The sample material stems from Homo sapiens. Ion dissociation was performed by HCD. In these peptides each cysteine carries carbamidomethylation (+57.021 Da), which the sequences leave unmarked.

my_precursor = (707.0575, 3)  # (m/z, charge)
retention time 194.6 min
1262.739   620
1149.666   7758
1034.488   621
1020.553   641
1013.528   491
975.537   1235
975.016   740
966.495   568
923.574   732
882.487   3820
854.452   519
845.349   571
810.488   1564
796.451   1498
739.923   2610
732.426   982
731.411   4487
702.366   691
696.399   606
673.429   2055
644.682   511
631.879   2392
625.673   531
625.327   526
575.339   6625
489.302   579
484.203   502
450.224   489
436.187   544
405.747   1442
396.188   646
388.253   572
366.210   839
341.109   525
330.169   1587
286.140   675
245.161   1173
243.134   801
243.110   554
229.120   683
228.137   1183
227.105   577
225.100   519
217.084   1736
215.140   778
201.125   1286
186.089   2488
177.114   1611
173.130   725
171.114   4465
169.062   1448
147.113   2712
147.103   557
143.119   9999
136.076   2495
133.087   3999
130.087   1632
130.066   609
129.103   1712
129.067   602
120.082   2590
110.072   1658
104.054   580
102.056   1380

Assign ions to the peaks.
147.113 -> y1, 388.253 -> y4, 489.302 -> y5, 673.429 -> y7, 810.488 -> y8, 405.747 -> y8 2+, 923.574 -> y9, 1149.666 -> y11, 575.339 -> y11 2+, 1262.739 -> y12, 631.879 -> y12 2+, 696.399 -> y13 2+, 739.923 -> y14 2+, 796.451 -> y15 2+, 882.487 -> y17 2+, 975.016 -> y19 2+, 171.114 -> b2, 228.137 -> b3, 129.103 -> y1-H2O, 130.087 -> y1-NH3, 731.411 -> y14-NH3 2+, 966.495 -> y19-NH3 2+, 396.188 -> b5-NH3, 143.119 -> a2, 129.067 -> internal AG, 173.130 -> internal LS-CO, 186.089 -> internal GQ, 201.125 -> internal LS, 215.140 -> internal LT, 217.084 -> internal SE, 227.105 -> internal PE, 229.120 -> internal DL, 243.110 -> internal GQG, 243.134 -> internal EL, 286.140 -> internal GDL, 330.169 -> internal LSE, 102.056 -> E immonium, 110.072 -> H immonium

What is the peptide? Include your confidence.
GIGQGDLSELPELHALTAGLK
P(correct): 0.99
Not ruled out: none

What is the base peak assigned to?
The m/z 143.119 peak is a2, meaning the first 2 residues (GI), charge 1+, minus CO.

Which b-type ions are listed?
b2 and b3.

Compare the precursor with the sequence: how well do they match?
m/z calculated: 707.0513. Resulting error: +8.8 ppm.

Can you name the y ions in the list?
y1, y4, y5, y7, y8, y9, y11, y12, y13, y14, y15, y17 and y19.